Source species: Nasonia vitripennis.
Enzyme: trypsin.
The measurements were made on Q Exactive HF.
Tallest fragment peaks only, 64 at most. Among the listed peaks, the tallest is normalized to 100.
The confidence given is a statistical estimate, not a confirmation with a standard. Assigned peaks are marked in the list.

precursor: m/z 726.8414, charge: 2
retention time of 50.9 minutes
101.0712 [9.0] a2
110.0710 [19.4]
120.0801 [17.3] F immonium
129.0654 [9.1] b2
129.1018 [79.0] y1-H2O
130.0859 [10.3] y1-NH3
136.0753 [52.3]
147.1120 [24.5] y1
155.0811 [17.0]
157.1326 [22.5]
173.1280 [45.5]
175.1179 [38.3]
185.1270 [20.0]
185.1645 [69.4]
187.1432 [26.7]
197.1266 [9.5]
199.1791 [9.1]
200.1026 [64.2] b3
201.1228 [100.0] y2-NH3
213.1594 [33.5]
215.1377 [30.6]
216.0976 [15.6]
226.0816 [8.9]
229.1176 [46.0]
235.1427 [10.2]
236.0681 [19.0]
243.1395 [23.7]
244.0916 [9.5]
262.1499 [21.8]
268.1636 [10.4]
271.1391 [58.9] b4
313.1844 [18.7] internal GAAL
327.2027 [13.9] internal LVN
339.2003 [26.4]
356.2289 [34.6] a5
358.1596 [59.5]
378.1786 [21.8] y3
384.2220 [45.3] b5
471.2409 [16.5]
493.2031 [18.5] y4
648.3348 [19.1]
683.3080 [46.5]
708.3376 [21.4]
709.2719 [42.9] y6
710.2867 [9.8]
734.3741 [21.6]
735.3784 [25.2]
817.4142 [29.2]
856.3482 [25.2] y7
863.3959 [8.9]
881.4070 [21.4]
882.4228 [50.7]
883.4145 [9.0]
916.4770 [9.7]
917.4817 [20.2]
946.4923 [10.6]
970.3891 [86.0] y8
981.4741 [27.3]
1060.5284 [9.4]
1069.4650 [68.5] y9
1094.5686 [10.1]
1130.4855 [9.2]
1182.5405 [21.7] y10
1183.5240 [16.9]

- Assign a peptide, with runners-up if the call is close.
  AGAALVNFSEDC[Carbamidomethyl]AK (0.99)

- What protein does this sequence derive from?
  TOG domain-containing protein (100114314, A0A7M7G908), residues 461 to 474.